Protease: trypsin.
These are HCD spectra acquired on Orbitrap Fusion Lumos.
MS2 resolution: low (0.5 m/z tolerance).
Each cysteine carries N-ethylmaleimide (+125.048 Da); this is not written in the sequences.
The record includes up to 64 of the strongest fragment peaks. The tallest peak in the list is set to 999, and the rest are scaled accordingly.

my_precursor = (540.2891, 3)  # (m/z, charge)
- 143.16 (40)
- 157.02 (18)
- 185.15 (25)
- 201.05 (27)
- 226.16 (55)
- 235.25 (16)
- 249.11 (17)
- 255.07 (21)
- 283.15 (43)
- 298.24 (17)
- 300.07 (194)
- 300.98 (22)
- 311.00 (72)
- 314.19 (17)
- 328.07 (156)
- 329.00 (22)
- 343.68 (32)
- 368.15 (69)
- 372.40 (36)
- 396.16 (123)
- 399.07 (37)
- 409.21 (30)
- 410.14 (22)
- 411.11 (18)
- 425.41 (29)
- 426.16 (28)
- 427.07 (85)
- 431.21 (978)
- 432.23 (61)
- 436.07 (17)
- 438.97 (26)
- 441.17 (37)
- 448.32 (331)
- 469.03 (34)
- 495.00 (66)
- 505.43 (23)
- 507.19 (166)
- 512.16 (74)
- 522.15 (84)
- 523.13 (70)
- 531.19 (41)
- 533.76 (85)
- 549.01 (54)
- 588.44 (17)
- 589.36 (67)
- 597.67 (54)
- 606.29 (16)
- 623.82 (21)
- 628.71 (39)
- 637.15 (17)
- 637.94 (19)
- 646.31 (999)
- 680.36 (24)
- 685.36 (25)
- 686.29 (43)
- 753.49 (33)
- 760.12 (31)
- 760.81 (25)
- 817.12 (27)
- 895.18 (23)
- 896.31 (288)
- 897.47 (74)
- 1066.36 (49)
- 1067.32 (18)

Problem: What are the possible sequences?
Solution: VCPQGIPLHLFNR
P(correct): 99%
Also possible: none in contention

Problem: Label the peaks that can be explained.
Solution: 646.31 y11++, 431.21 y11+++, 448.32 y7++, 896.31 y7, 300.07 a2, 507.19 y12+++, 328.07 b2, 533.76 y9++, 897.47 y7 isotope, 549.01 y4, 597.67 y10++, 1066.36 y9, 686.29 y5, 531.19 y4-H2O, 505.43 y8++, 1067.32 y9 isotope, 436.07 y3